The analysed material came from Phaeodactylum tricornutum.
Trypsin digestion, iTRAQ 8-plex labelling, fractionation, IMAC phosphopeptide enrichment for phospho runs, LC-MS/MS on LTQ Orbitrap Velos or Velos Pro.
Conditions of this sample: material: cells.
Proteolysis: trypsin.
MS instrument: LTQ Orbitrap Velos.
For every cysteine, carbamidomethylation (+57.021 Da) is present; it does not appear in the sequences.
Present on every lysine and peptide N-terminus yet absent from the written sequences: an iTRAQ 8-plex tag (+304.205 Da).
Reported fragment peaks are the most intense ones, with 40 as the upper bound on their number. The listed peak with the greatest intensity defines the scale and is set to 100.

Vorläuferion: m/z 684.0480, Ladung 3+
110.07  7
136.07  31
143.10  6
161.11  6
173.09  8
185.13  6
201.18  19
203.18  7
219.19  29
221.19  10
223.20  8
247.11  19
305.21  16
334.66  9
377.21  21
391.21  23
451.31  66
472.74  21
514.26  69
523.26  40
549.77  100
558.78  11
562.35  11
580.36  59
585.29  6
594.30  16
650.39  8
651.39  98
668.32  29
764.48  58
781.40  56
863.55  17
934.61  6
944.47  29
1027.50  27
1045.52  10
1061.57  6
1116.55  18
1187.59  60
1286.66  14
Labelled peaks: 651.39 -> y3; 451.31 -> y1; 1187.59 -> b8; 580.36 -> y2; 764.48 -> y4; 781.40 -> b4; 136.07 -> Imm-Y; 944.47 -> b5; 668.32 -> b3; 1027.50 -> b6-H2O; 1116.55 -> b7; 863.55 -> y5; 305.21 -> tag ion; 1286.66 -> b9; 562.35 -> y2-H2O; 1045.52 -> b6; 173.09 -> int(TA); 185.13 -> int(LA)
Suggested sequence: TM[+15.9949]DIYTAAVLAEK (secure)
Chemical formula: C77[13C]14H152N20[15N]2O28S
Mass error: -2.7 ppm
Matched intensity: 58%
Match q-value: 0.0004
Source protein: phosphoenolpyruvate carboxylase (ptpepc2, F1SXA2)
Protein positions: 757-769
Neutral mass: 2049.122 Da